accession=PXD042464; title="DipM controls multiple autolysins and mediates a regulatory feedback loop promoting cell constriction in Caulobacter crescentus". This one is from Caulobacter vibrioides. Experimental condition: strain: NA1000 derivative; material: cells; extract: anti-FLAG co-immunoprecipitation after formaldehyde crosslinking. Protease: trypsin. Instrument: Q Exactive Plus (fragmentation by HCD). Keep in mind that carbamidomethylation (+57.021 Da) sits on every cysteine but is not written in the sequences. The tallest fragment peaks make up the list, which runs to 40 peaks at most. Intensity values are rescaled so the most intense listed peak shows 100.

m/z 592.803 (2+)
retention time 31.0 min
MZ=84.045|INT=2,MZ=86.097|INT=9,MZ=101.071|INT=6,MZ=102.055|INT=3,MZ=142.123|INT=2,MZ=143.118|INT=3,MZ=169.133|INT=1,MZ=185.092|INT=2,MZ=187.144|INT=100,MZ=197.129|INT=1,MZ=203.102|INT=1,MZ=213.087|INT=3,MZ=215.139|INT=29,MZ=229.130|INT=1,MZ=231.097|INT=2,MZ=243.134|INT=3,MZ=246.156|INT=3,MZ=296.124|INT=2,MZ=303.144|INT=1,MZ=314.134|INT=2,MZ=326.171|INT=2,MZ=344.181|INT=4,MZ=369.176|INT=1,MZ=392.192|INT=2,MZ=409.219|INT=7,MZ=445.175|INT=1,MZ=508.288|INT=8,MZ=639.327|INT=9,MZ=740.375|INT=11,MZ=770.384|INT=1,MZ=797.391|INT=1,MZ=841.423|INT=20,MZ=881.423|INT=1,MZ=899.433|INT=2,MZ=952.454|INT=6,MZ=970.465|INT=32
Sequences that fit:
1. TLETTMVYRA (prob. 99%)
Modified residues: none | Protein's organism: Caulobacter vibrioides | Cleavage: one end was not made by the enzyme
Peak labels: Imm-E-H2O at 84.05, Imm-L/I at 86.10, Imm-E at 102.06, int. TT-H2O at 185.09, a2 at 187.14, b2-H2O at 197.13, int. TT at 203.10, int. ET-H2O at 213.09, b2 at 215.14, y2-NH3 at 229.13, int. ET at 231.10, int. LE at 243.13, y2 at 246.16, b3-H2O at 326.17, b3 at 344.18, y3-NH3 at 392.19, y3 at 409.22, y4 at 508.29, y5 at 639.33, y6 at 740.38, y7 at 841.42, y8-H2O at 952.45, y8 at 970.47